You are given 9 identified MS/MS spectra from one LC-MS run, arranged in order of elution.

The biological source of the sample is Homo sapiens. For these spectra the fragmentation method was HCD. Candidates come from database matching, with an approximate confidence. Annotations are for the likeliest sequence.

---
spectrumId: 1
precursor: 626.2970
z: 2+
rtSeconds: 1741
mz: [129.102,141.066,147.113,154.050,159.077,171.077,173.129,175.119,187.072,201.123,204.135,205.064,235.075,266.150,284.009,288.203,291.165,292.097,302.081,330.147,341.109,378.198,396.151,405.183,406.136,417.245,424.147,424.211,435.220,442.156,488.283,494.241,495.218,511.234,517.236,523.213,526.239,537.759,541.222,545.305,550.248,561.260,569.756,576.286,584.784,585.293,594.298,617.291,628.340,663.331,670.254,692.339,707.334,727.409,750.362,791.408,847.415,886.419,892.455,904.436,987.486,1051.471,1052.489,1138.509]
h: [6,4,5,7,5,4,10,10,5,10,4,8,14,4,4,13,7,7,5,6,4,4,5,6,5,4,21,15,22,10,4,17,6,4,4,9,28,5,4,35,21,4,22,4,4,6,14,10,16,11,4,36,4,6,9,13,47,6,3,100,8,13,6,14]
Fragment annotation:
y1 +K	147.11
y2 +G	204.14
y3 +S	291.17
y4 +S	378.20
y5 +G	435.22
y6 +D	550.25
y7 +L	663.33
y8 +S	750.36
y9 +P	847.42
y9^2	424.21
y10 +G	904.44
y11 +M(ox)	1051.47
y11^2	526.24
y12 +S	1138.51
y12^2	569.76
b2 +IS	201.12
b4 +M(ox)G	405.18
y1-18	129.10
y10-18	886.42
y11-64^2	494.24
y11-18^2	517.24
y12-64^2	537.76
b3-18	330.15
a2	173.13
p-64^2	594.30
p-18^2	617.29
int. M(ox)G	205.06
int. SM(ox)	235.08
int. SM(ox)G	292.10
Rank 1: ISM(ox)GPSLDGSSGK (prob. 99%)
Chemical formula: C50H86N14O21S | Source protein: Cyclic AMP-dependent transcription factor ATF-6 beta (ATF6B, Q99941)

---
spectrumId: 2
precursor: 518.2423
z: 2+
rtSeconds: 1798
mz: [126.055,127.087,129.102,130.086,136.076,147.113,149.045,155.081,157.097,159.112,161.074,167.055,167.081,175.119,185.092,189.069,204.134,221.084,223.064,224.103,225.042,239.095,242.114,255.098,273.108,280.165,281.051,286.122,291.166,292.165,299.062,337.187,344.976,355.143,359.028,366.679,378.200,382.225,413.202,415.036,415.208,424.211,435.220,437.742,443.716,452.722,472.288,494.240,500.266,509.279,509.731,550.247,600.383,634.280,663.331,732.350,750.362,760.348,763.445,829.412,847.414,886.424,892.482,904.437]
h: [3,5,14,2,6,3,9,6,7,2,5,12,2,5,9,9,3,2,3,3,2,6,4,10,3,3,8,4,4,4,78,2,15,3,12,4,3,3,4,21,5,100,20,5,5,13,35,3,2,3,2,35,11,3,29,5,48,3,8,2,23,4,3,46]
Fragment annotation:
y1 +K	147.11
y2 +G	204.13
y3 +S	291.17
y4 +S	378.20
y5 +G	435.22
y6 +D	550.25
y7 +L	663.33
y8 +S	750.36
y9 +P	847.41
y9^2	424.21
y10 +G	904.44
y10^2	452.72
b2 +MG	189.07
b3 +P	286.12
y1-18	129.10
y1-17	130.09
y8-18	732.35
y8-18^2	366.68
y9-18	829.41
y9-18^2	415.21
y10-18	886.42
y10-18^2	443.72
b4-18	355.14
a2	161.07
p-17^2	509.73
int. GP-28	127.09
int. GP	155.08
int. PS-28	157.10
int. PS-18	167.08
int. PS	185.09
int. GPS-18	224.10
int. GPS	242.11
int. PSLD	413.20
Rank 1: MGPSLDGSSGK (prob. 99%)
Chemical formula: C41H70N12O17S | Source protein: Cyclic AMP-dependent transcription factor ATF-6 beta (ATF6B, Q99941)

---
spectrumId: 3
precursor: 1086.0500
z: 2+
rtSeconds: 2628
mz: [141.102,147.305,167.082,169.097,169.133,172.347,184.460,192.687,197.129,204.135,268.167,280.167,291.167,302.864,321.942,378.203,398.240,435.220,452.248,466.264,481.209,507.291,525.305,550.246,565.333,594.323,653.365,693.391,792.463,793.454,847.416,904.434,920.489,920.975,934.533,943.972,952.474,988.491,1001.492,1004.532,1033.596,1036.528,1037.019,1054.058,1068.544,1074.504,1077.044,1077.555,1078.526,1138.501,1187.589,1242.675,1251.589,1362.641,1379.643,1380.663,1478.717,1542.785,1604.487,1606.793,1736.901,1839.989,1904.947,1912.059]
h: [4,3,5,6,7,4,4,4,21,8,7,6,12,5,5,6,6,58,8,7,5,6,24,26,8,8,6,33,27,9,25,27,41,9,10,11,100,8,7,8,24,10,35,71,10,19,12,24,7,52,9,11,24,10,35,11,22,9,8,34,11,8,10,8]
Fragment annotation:
y2 +GK	204.14
y3 +S	291.17
y4 +S	378.20
y5 +G	435.22
y6 +D	550.25
y9 +PSL	847.42
y10 +G	904.43
y12 +SM(ox)	1138.50
y13 +I	1251.59
y14 +Q	1379.64
y15 +V	1478.72
y17 +GA	1606.79
y20^2 +PSL	952.47
y22^2 +PA	1036.53
b2 +VP	197.13
b3 +A	268.17
b5 +PS	452.25
b6 +L	565.33
b8 +GA	693.39
b9 +V	792.46
b11 +QI	1033.60
b18	1736.90
y12-64	1074.50
y13-64	1187.59
y14-17	1362.64
y17-64	1542.79
y20-17^2	943.97
a2	169.13
p-64^2	1054.06
p-18^2	1077.04
p-17^2	1077.56
int. PA-28	141.10
int. PA	169.10
int. PAPSL	466.26
int. PSLGAV	525.31
Rank 1: VPAPSLGAVQISM(ox)GPSLDGSSGK (prob. 99%)
Chemical formula: C92H155N25O33S | Source protein: Cyclic AMP-dependent transcription factor ATF-6 beta (ATF6B, Q99941)

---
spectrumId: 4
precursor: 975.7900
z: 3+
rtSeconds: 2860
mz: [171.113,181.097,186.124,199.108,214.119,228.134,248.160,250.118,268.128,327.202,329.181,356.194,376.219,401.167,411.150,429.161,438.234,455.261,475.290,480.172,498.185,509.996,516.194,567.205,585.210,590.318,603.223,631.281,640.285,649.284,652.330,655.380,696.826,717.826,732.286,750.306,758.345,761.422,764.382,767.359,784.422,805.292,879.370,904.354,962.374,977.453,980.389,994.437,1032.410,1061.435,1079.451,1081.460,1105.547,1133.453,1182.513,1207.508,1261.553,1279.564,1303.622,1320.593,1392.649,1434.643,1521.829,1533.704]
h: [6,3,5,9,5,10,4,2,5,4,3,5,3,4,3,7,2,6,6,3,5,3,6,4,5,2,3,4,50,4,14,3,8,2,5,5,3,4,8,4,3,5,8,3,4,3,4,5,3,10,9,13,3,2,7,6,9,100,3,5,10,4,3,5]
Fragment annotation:
y2 +TK	248.16
y3 +Q	376.22
y4 +V	475.29
y5 +D	590.32
y7 +SS	764.38
y9 +DD	994.44
y10 +S	1081.46
y11 +T	1182.51
y12 +P	1279.56
y12^2	640.29
y13 +I	1392.65
y13^2	696.83
b4	429.16
b5 +S	516.19
b6 +S	603.22
b9 +FET	980.39
b10 +V	1079.45
b11 +Q	1207.51
b12 +I	1320.59
b13 +N	1434.64
b14 +V	1533.70
y12-18	1261.55
y12-18^2	631.28
b4-18	411.15
b5-18	498.19
b6-18	585.21
b7-18	732.29
b9-18	962.37
b10-18	1061.44
a4	401.17
int. PT-28	171.11
int. PT-18	181.10
int. NV-28	186.12
int. PT	199.11
int. NV	214.12
int. VQ	228.13
int. INV	327.20
int. TVQ	329.18
int. QIN	356.19
int. VQIN	455.26
int. PTSSFE	649.28
Rank 1: DDPTSSFETVQINVIPTSDDSSDVQTK (prob. 99%)
Chemical formula: C122H193N31O52 | Source protein: Cyclic AMP-dependent transcription factor ATF-6 beta (ATF6B, Q99941)

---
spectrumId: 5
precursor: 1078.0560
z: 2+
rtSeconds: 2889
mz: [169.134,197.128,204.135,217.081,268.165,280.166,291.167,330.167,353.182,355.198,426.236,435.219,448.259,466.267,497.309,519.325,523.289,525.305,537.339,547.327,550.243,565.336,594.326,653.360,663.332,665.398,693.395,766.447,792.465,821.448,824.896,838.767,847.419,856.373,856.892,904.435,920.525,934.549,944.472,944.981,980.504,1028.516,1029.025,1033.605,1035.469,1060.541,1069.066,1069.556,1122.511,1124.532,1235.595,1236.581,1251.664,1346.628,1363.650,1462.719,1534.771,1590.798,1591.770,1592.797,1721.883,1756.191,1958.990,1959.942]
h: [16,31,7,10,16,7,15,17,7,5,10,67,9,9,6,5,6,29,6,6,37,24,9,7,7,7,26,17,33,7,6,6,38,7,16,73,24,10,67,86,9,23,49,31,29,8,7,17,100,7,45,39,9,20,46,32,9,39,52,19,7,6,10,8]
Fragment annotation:
y2 +GK	204.14
y3 +S	291.17
y5 +GS	435.22
y6 +D	550.24
y7 +L	663.33
y9 +PS	847.42
y10 +G	904.44
y11 +M	1035.47
y12 +S	1122.51
y13 +I	1235.60
y14 +Q	1363.65
y15 +V	1462.72
y17 +GA	1590.80
y20^2 +PSL	944.47
y21 +A	1958.99
y22^2 +P	1028.52
b2 +VP	197.13
b3 +A	268.17
b6 +PSL	565.34
b8 +GA	693.40
b9 +V	792.47
b10 +Q	920.53
b11 +I	1033.61
b13 +SM	1251.66
y14-17	1346.63
b6-18	547.33
a2	169.13
a6	537.34
a8	665.40
p-18^2	1069.07
p-17^2	1069.56
int. PAPS	353.18
int. PSLG	355.20
int. PSLGA	426.24
int. PAPSL	466.27
int. PAPSLG	523.29
int. PSLGAV	525.31
y20^2 isotope	944.98
y22^2 isotope	1029.03
Rank 1: VPAPSLGAVQISMGPSLDGSSGK (prob. 99%)
Chemical formula: C92H155N25O32S | Source protein: Cyclic AMP-dependent transcription factor ATF-6 beta (ATF6B, Q99941)

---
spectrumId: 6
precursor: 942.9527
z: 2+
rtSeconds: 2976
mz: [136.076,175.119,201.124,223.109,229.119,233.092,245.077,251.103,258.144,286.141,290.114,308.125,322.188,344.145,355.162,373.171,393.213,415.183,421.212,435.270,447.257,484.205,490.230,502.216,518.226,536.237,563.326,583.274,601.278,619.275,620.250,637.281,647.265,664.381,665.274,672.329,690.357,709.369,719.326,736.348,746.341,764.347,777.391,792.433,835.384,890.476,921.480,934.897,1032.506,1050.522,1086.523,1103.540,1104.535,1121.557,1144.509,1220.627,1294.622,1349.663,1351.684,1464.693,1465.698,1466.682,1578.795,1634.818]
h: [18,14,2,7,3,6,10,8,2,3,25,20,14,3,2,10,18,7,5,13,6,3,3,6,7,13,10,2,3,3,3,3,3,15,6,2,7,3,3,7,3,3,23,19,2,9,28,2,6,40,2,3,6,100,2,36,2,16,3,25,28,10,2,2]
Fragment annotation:
y1 +R	175.12
y2 +F	322.19
y3 +L	435.27
y4 +Q	563.33
y5 +T	664.38
y6 +Q	792.43
y7 +E	921.48
y8 +E	1050.52
y9 +A	1121.56
y10 +V	1220.63
y11 +E	1349.66
y12 +D	1464.69
y14 +GL	1634.82
b2 +YS	251.10
b3 +G	308.13
b4 +L	421.21
b5 +D	536.24
b6 +E	665.27
b7 +V	764.35
b8 +A	835.38
y8-18	1032.51
y9-18	1103.54
y9-17	1104.54
b2-18	233.09
b3-18	290.11
b5-18	518.23
b6-18	647.27
b7-18	746.34
a2	223.11
a4	393.21
a6	637.28
a7	736.35
int. LD-28	201.12
int. LD	229.12
int. DE	245.08
int. SGL	258.14
int. GLD	286.14
int. DEV	344.15
int. SGLD	373.17
int. GLDE	415.18
imm(Y)	136.08
y12 isotope	1465.70
Rank 1: YSGLDEVAEEQTQLFR (prob. 99%)
Chemical formula: C82H125N21O30 | Source protein: Cyclic AMP-dependent transcription factor ATF-6 beta (ATF6B, Q99941)

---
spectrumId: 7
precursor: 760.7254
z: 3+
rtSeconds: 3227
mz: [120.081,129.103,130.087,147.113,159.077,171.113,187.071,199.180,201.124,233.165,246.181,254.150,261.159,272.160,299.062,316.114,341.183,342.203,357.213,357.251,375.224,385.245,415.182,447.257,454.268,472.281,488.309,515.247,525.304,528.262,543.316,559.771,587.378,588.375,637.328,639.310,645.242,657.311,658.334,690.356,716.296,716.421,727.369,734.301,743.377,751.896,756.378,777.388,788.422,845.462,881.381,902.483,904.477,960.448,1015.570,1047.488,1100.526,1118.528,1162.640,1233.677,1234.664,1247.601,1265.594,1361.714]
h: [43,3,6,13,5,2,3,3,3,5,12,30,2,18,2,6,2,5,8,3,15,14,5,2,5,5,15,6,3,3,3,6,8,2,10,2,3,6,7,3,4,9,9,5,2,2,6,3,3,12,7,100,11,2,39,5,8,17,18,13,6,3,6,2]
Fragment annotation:
y1 +K	147.11
y2 +V	246.18
y3 +E	375.22
y4 +L	488.31
y5 +V	587.38
y6 +E	716.42
y7 +E	845.46
y8 +G	902.48
y9 +I	1015.57
y10 +F	1162.64
y11 +A	1233.68
y12 +Q	1361.71
b2 +AS	159.08
b3 +L	272.16
b4 +L	385.25
b5 +S	472.28
b6 +A	543.32
b7 +D	658.33
b11	1047.49
b12 +A	1118.53
b13 +F	1265.59
y1-18	129.10
y1-17	130.09
y3-18	357.21
b3-18	254.15
b5-18	454.27
b6-18	525.30
b8-18	727.37
b12-18	1100.53
b13-18	1247.60
a4	357.25
int. IG	171.11
int. AD	187.07
int. SL	201.12
int. FI-28	233.17
int. FI	261.16
int. GEE	316.11
int. EVL	342.20
int. GEEV	415.18
imm(F)	120.08
Rank 1: ASLLSADSSSQAFIGEEVLEVK (prob. 99%)
Chemical formula: C99H162N24O37 | Source protein: Cyclic AMP-dependent transcription factor ATF-6 beta (ATF6B, Q99941)

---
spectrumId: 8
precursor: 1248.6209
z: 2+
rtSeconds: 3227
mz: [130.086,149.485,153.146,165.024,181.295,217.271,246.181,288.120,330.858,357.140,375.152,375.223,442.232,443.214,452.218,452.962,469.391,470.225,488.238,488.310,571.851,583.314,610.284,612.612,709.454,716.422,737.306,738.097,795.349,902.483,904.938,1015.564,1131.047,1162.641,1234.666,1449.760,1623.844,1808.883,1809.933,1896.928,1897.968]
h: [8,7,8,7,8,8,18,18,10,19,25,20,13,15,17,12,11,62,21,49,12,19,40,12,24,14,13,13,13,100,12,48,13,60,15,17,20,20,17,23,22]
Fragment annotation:
y2 +VK	246.18
y3 +E	375.22
y4 +L	488.31
y6 +EV	716.42
y8 +GE	902.48
y9 +I	1015.56
y10 +F	1162.64
y17	1808.88
y17^2	904.94
b3 +SEA	288.12
b4 +S	375.15
b5 +L	488.24
y1-17	130.09
b4-18	357.14
b5-18	470.23
b6-18	583.31
Rank 1: SEASLLSADSSSQAFIGEEVLEVK (prob. 90%)
Chemical formula: C107H174N26O42 | Source protein: Cyclic AMP-dependent transcription factor ATF-6 beta (ATF6B, Q99941)

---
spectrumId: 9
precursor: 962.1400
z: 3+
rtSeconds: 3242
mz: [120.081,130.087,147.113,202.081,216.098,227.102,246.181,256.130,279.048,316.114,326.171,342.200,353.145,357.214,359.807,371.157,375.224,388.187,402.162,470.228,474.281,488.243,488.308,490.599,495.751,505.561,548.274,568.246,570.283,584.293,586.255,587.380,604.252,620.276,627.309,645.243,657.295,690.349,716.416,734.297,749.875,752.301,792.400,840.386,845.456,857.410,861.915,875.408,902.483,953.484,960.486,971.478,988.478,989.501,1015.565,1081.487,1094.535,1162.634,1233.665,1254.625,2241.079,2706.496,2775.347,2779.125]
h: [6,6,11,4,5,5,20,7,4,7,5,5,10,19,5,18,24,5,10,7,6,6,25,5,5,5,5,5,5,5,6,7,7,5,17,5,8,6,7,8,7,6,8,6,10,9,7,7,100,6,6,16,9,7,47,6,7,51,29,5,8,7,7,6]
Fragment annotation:
y1 +K	147.11
y2 +V	246.18
y3 +E	375.22
y4 +L	488.31
y5 +V	587.38
y6 +E	716.42
y7 +E	845.46
y8 +G	902.48
y9 +I	1015.57
y10 +F	1162.63
y11 +A	1233.67
b4	388.19
b6 +SE	604.25
b9 +ASL	875.41
b10 +L	988.48
y1-17	130.09
y3-18	357.21
b3-18	256.13
b4-17	371.16
b6-18	586.26
b7-18	657.30
b9-18	857.41
b10-17	971.48
int. NS	202.08
int. SQ	216.10
int. GEE	316.11
int. EVL	342.20
int. NSEA	402.16
imm(F)	120.08
Rank 1: SSVNSEASLLSADSSSQAFIGEEVLEVK at M+1 (prob. 85%); other (prob. 15%)
Chemical formula: C122H199N31O49 | Source protein: Cyclic AMP-dependent transcription factor ATF-6 beta (ATF6B, Q99941)